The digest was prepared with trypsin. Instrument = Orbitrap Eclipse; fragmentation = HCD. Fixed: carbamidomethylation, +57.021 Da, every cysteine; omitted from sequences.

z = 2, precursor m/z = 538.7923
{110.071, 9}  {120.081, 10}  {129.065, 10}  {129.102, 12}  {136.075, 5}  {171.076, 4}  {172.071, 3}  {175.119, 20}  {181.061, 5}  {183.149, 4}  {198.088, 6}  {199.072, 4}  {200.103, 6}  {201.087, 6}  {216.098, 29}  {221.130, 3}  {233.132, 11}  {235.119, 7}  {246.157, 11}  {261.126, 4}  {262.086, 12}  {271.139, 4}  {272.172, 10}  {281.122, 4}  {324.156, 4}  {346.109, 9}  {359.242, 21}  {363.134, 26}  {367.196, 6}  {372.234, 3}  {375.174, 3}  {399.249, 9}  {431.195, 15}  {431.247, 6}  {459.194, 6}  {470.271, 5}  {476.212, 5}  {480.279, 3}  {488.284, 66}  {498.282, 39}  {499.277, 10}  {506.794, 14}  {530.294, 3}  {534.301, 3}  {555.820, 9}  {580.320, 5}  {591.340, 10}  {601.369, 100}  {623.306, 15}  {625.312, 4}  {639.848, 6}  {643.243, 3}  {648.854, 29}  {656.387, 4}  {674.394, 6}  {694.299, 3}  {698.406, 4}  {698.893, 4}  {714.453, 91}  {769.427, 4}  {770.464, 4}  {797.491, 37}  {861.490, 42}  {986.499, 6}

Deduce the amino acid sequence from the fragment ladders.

With a charge of 2+, the precursor at m/z 538.7923 amounts to 1075.570 Da as a neutral molecule.

y ions in order from the C-terminus, measured from water plus a proton (19.018):
y1 175.119: +156.101 = R
y2 246.157: +71.038 = A
y3 359.242: +113.085 = L/I
y4 488.284: +129.042 = E
y5 601.369: +113.085 = L/I
y6 714.453: +113.084 = L/I
y7 861.490: +147.037 = M(+15.99)
Subtracting the last y ion from MH+: 215.09 = a gap that fits N + T, or Q + S (order open)

The b ladder begins at 1.007 (a proton) and is read from the N-terminus:
b2 216.098: +215.091 = a gap that fits N + T, or Q + S (order open)
b3 363.134: +147.036 = M(+15.99)

Putting the steps together: [gap 215.091]M[Oxidation]LLELAR. This is not a full sequence. I and L are not distinguished.

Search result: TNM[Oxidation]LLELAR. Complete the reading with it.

- TN: calculated 215.091, observed 215.091
The whole peptide comes to 1075.570 Da, against 1075.570 measured.

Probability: 0.99
Peak assignments: y1 (175.119) | b2-H2O (198.088) | b2-NH3 (199.072) | b2 (216.098) | M[Oxidation]L-CO internal (233.132) | y2 (246.157) | M[Oxidation]L internal (261.126) | NM[Oxidation] internal (262.086) | b3-NH3 (346.109) | y3 (359.242) | b3 (363.134) | y7-CH4SO++ (399.249) | y7++ (431.247) | b4-NH3 (459.194) | y4-H2O (470.271) | y4 (488.284) | parent-CH4SO++ (506.794) | y5 (601.369) | y6 (714.453) | y7-CH4SO (797.491) | y7 (861.490)